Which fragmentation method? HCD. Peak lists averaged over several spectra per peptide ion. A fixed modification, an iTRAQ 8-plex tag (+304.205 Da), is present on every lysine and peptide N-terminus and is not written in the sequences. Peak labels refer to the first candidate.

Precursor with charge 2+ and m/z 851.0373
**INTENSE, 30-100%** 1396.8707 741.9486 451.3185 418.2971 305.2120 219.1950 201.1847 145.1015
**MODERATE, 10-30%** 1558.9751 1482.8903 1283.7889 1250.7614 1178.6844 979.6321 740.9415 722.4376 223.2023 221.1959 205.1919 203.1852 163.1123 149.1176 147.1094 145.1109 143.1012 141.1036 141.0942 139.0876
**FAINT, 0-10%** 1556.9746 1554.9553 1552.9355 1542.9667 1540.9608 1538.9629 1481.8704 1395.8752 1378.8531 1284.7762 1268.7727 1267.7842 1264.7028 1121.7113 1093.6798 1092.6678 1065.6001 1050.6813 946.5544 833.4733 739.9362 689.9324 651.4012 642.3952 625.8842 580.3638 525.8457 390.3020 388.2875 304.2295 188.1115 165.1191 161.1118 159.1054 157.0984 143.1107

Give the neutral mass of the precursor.
From (m/z − 1.00728) × 2 we get 1700.060 Da.

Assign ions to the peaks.
y1 at 451.3185, y2 at 580.3638, y3 at 651.4012, y4 at 722.4376, y6 at 1283.7889, y6++ at 642.3952, b1 at 418.2971, b4 at 1050.6813, b4++ at 525.8457, b5 at 1121.7113, b6 at 1250.7614, b6++ at 625.8842, y5-H2O at 833.4733, a1 at 390.3020, tag ion at 305.2120, y6 iso1 at 1284.7762

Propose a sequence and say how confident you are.
LKEAAEK
Reliability: 99%

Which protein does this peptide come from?
Chaperone protein DnaK (dnaK, P0A6Y8), residues 262 to 268.

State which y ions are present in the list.
y1, y2, y3, y4 and y6.